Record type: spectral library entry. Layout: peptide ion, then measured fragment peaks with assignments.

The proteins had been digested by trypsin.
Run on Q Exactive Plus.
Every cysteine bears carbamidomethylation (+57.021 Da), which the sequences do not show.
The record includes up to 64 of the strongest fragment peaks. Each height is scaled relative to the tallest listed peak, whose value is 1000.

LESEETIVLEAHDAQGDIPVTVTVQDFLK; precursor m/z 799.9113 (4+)
223.155,109
226.119,52
235.107,103
242.150,254
243.133,356 (b2)
244.093,50 (internal-QD)
251.105,99
251.149,206
260.197,197 (y2)
280.165,495 (internal-PVT-H2O)
284.160,87
298.175,323 (internal-PVT)
328.222,109
330.165,105 (b3)
346.125,133 (internal-ESE)
391.159,91 (internal-QDF)
397.245,55 (internal-PVTV)
407.266,147 (y3)
429.161,55
447.170,53 (internal-SEET)
456.281,151
522.293,184 (y4)
542.246,99
564.349,96
623.855,49 (y11²⁺)
624.236,139
633.323,125 (y5-NH3)
650.350,320 (y5)
671.286,187 (b6-H2O)
689.297,115 (b6)
695.269,214
741.427,307
749.417,342 (y6)
766.349,104
784.365,215 (b7-H2O)
824.312,268
850.465,1000 (y7)
872.464,235
873.463,252
883.440,99 (b8-H2O)
901.447,109 (b8)
919.417,207 (b17²⁺)
937.397,519
949.537,494 (y8)
972.525,106
1028.560,472
1029.556,911
1036.464,496
1050.587,998 (y9)
1109.536,50
1141.634,205
1142.641,427
1149.601,314
1184.591,52
1228.688,93 (y11-H2O)
1246.703,440 (y11)
1250.608,151
1270.684,117
1379.640,86
1595.713,180
1708.790,54
1837.819,199 (b17)
1838.845,112
1950.897,80 (b18)
Confidence in the match: very strong, 99%

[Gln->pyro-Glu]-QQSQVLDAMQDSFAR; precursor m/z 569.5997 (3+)
120.081,480 (Imm-F)
129.065,285
129.102,113
136.075,134
175.118,539 (y1)
183.113,92
185.163,79 (internal-VL-CO)
200.139,94
212.102,95 (a2)
213.161,80 (internal-VL)
216.098,472 (internal-QS)
229.116,116 (internal-LD)
240.097,569 (b2)
246.155,252 (y2)
300.154,77 (internal-LDA)
309.118,78 (b3-H2O)
310.103,84 (b3-NH3)
326.144,83
327.131,142 (b3)
353.171,81 (y6-H2O²⁺)
393.223,116 (y3)
437.176,332 (b4-H2O)
438.160,98 (b4-NH3)
455.186,527 (b4)
480.255,935 (y4)
481.267,83
526.257,137 (a5)
537.222,105
554.253,525 (b5)
595.282,1000 (y5)
596.299,129
705.326,127 (y6-H2O)
706.314,570 (y6-NH3)
723.340,910 (y6)
854.378,284 (y7)
925.411,102 (y8)
1040.447,291 (y9)
Confidence in the match: very strong, 99%